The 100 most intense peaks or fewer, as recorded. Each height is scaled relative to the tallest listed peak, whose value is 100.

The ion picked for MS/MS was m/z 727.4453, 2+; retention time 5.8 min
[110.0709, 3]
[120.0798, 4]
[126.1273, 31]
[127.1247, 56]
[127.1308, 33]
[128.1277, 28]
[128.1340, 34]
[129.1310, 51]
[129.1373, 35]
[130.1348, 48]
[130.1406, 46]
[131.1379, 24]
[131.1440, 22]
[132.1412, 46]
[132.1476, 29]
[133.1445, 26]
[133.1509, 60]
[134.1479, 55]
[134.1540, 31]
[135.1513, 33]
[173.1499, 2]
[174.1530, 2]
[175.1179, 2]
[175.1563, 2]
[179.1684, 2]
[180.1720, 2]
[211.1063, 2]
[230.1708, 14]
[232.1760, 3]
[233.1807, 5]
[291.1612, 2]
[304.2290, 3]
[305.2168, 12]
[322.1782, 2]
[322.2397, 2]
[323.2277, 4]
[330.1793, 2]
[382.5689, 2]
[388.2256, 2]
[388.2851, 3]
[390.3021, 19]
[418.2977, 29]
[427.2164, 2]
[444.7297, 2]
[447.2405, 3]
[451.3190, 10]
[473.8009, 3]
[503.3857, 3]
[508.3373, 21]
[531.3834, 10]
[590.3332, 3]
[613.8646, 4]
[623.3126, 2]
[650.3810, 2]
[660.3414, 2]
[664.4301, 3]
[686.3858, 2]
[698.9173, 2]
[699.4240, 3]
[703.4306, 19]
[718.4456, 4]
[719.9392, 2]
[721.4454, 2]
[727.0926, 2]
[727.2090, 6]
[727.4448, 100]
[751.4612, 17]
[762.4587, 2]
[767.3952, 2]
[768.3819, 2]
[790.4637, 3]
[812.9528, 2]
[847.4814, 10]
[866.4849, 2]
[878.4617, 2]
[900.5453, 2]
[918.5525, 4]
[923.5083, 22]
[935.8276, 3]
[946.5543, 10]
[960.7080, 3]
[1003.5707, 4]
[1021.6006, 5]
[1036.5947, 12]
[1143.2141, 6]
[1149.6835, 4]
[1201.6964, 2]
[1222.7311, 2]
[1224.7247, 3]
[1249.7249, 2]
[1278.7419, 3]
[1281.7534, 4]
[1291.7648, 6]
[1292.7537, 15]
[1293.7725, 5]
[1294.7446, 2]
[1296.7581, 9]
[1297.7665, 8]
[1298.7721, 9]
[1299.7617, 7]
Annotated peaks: reporter = 126.1273; reporter = 127.1247; reporter = 127.1308; reporter = 128.1277; reporter = 128.1340; reporter = 129.1310; reporter = 129.1373; reporter = 130.1348; reporter = 130.1406; reporter = 131.1379; reporter = 131.1440; reporter = 132.1412; reporter = 132.1476; reporter = 133.1445; reporter = 133.1509; reporter = 134.1479; reporter = 134.1540; reporter = 135.1513; a1 = 390.3021; b1 = 418.2977; y1 = 451.3190; a2 = 503.3857; y2 = 508.3373; b2 = 531.3834; y4 = 664.4301; b4 = 703.4306; precursor-H2O^2 = 718.4456; precursor^2 = 727.4448; y5 = 751.4612; b5 = 790.4637; b6 = 847.4814; y6 = 866.4849; a7 = 918.5525; y7 = 923.5083; b7 = 946.5543; b8 = 1003.5707; y8 = 1036.5947
Top hit: [TMTpro]-LIGDSGVGK[TMTpro]
Est. probability: 0.40
Alternatives: [TMTpro]-ILGDSGVGK[TMTpro], probability 0.40; [TMTpro]-IIGDSGVGK[TMTpro], probability 0.20
Measured neutral mass: 1452.876 Da

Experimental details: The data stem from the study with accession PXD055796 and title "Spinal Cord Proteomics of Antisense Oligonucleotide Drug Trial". The sample material stems from Homo sapiens. Experimental condition: run type: fraction series; material: spinal cord tissue; extract: high-pH reversed-phase peptide fraction; fraction: 05. Digestion: trypsin. Instrument: Orbitrap Astral; fragmentation: HCD.